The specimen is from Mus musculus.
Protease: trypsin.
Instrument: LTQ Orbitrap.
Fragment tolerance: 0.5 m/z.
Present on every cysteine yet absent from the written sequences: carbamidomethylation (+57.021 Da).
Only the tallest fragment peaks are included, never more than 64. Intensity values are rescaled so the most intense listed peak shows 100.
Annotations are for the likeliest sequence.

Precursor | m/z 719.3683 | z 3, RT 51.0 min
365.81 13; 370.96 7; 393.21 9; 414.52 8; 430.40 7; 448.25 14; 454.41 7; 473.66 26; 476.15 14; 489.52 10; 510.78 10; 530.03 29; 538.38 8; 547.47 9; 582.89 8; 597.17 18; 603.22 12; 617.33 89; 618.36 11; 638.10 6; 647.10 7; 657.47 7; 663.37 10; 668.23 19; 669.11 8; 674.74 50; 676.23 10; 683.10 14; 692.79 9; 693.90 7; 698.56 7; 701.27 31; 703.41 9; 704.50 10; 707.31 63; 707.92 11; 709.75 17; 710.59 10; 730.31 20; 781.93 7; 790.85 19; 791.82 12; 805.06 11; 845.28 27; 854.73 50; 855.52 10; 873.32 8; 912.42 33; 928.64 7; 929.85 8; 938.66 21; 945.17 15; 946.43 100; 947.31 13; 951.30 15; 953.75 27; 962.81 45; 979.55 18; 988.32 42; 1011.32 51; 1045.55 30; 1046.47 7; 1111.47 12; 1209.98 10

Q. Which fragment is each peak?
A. 393.21 is y3, 530.03 is y4, 617.33 is y5, 730.31 is y6, 365.81 is y6++, 845.28 is y7, 946.43 is y8, 473.66 is y8++, 1045.55 is y9, 603.22 is y10++, 790.85 is y14++, 854.73 is y16++, 912.42 is y17++, 962.81 is y18++, 1011.32 is y19++, 674.74 is y19+++, 448.25 is b4, 663.37 is b7, 951.30 is b10, 476.15 is b10++, 1111.47 is b11, 988.32 is b19++, 781.93 is y14-H2O++, 647.10 is b13-H2O++, 873.32 is b17-H2O++, 929.85 is b18-H2O++, 979.55 is b19-H2O++, 618.36 is y5 13C, 947.31 is y8 13C, 1046.47 is y9 13C

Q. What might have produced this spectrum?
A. K[Label:13C(6)]PTDGASSSNCVTDISHLVR[Label:13C(6)], 0.99